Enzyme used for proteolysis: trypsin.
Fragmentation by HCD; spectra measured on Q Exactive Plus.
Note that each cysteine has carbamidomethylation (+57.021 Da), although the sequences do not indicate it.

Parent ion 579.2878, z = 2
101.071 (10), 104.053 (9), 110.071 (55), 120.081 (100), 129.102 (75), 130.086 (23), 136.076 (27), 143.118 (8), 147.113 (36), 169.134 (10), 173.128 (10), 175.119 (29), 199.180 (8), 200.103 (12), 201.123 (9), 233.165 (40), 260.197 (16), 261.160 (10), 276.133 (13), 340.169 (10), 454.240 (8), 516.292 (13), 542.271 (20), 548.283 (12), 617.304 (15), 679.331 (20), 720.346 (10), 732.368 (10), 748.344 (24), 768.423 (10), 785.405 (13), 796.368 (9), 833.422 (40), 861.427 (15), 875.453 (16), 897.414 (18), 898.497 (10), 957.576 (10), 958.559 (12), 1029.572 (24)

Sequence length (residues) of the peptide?
It contains 9 residues.

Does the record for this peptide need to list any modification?
Yes, modified as follows: oxidation on M5.

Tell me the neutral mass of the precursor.
Mass (neutral) 1156.561 Da, computed as (m/z − 1.00728) × 2.

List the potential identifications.
LFTTM[Oxidation]ELMR
Probability: 98%

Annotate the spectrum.
104.053 (imm(M)), 120.081 (imm(F)), 175.119 (y1), 233.165 (a2), 261.160 (b2), 548.283 (y4), 732.368 (y6-CH4SO), 796.368 (y6), 833.422 (y7-CH4SO), 897.414 (y7)